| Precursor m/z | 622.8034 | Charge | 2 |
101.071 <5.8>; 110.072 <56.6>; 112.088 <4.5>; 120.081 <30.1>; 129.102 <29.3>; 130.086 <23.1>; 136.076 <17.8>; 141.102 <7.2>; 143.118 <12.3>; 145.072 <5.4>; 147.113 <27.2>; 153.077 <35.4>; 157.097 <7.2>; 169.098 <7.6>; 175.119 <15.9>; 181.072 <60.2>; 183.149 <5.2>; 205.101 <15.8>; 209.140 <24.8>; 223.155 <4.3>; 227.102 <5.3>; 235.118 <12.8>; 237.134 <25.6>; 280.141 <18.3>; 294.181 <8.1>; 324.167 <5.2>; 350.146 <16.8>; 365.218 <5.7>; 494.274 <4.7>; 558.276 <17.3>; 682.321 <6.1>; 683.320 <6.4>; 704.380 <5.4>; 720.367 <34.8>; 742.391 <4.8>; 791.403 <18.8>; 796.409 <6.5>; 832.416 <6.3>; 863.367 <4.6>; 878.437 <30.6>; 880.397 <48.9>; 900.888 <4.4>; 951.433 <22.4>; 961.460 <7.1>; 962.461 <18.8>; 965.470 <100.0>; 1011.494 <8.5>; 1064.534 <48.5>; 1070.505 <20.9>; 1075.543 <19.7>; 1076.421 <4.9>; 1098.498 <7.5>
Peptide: (+43.01)-HVSSAPEFATR - 0.85; else other - 0.15
PTMs: carbamylation on the N-terminus; Chemical formula: C53H81N17O18; Matched intensity: 58%
Fragment annotation: immonium H at 110.072 | immonium R-NH3 at 112.088 | immonium F at 120.081 | int AP-CO at 141.102 | a1 at 153.077 | int AP at 169.098 | y1 at 175.119 | b1 at 181.072 | int PE at 227.102 | b2 at 280.141 | y4 at 494.274 | y6 at 720.367 | y7 at 791.403 | y8 at 878.437 | b8-H2O at 880.397 | b9-H2O at 951.433 | y9 at 965.470 | y10 at 1064.534

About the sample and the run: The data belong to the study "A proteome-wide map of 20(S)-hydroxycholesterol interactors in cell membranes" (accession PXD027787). Organism(s): Mus musculus. Biotinylated probe pulldowns from NIH3T3 cell lysates; on-bead reduction, alkylation and trypsin digestion; C18 stage-tip desalting; TMT6/TMT10 labelling or label-free; Orbitrap Eclipse with real-time search and Q Exactive HF. The sample: strain: NIH3T3; material: cell lysate; extract: biotinylated 20(S)-hydroxycholesterol probe pulldown. Proteins were digested with trypsin. Fragmentation | HCD.